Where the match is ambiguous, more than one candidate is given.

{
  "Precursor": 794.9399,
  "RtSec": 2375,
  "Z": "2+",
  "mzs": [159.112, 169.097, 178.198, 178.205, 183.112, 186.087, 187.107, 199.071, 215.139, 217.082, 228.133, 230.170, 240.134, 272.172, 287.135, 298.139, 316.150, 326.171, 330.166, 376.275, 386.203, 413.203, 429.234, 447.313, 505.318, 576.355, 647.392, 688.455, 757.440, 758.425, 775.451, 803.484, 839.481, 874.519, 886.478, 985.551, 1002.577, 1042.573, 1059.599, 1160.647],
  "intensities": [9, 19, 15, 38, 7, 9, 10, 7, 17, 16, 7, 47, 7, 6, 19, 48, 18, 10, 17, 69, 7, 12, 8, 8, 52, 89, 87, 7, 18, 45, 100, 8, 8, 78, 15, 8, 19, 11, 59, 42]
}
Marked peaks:
| m/z | ion |
|---|---|
| 376.275 | y1 |
| 505.318 | y2 |
| 576.355 | y3 |
| 647.392 | y4 |
| 775.451 | y5 |
| 874.519 | y6 |
| 1002.577 | y7 |
| 1059.599 | y8 |
| 1160.647 | y9 |
| 187.107 | b2 |
| 316.150 | b3 |
| 429.234 | b4 |
| 757.440 | y5-H2O |
| 758.425 | y5-NH3 |
| 985.551 | y7-NH3 |
| 1042.573 | y8-NH3 |
| 169.097 | b2-H2O |
| 298.139 | b3-H2O |
| 159.112 | a2 |
| 186.087 | int(GQ) |
| 199.071 | int(SE-H2O) |
| 215.139 | int(LT) |
| 217.082 | int(SE) |
| 228.133 | int(QV) |
| 287.135 | int(TGQ) |
| 330.166 | int(SEL) |
| 386.203 | int(TGQV) |
| 230.170 | whole tag |
Call: VSELTGQVQAAEK[TMT6plex]
Match probability: 0.99
Mods: a TMT 6/10/11-plex tag on K13; Molecular formula: C65[13C]4H118N17[15N]O24; Calculated mass: 1587.8671 Da; Share of listed intensity explained: 87%; Bond coverage: 11 of 12; From protein: Golgin subfamily A member 4 (Golga4, Q91VW5); Position in protein: 1186-1198; Species: Mus musculus; Precursor neutral mass: 1587.865 Da; Order not fixed by the main ion series: V1-S2

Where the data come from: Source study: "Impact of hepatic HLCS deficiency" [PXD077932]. The sample derives from Mus musculus. The sample: run type: fraction series; material: liver; genotype: Hlcs floxed; time: 24 h fasted; tmt mix: eGFP-injected control and iCre-injected Hlcs liver knockout; fraction: 24. Peptides were generated by digestion with trypsin. Peptides were fragmented with HCD and the spectra were recorded on Orbitrap Fusion Lumos.